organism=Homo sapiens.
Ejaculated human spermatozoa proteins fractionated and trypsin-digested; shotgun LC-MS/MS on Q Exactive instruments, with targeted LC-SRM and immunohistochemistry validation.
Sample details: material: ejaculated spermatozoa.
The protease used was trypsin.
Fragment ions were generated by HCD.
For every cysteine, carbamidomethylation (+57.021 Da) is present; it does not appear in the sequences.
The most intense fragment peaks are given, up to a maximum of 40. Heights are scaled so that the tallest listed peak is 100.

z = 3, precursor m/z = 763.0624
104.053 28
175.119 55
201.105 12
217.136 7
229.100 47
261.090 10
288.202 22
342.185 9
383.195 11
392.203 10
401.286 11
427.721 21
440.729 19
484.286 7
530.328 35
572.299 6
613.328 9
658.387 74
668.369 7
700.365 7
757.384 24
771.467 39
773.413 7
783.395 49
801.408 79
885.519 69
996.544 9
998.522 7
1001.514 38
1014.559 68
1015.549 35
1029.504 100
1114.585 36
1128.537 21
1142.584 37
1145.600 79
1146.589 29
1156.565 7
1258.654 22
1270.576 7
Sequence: VREVESTPMIMENIQELIR
Confidence: secure
Close rivals: none
Monoisotopic mass: 2286.1712 Da | Explained intensity: 85% | Taxon: Homo sapiens | Residues whose order the peaks leave open: V1-V4, P8-M9
Annotated peaks:
  104.053 imm(M)
  175.119 y1
  201.105 internal PM-CO
  229.100 internal PM
  261.090 internal ME
  288.202 y2
  342.185 internal PMI
  392.203 b7-H2O++
  401.286 y3
  440.729 b8-H2O++
  484.286 b4
  530.328 y4
  613.328 b5
  658.387 y5
  700.365 b6
  757.384 parent-NH3+++
  771.467 y6
  773.413 a7
  783.395 b7-H2O
  801.408 b7
  885.519 y7
  996.544 y8-H2O
  1001.514 a9
  1014.559 y8
  1029.504 b9
  1114.585 a10
  1142.584 b10
  1145.600 y9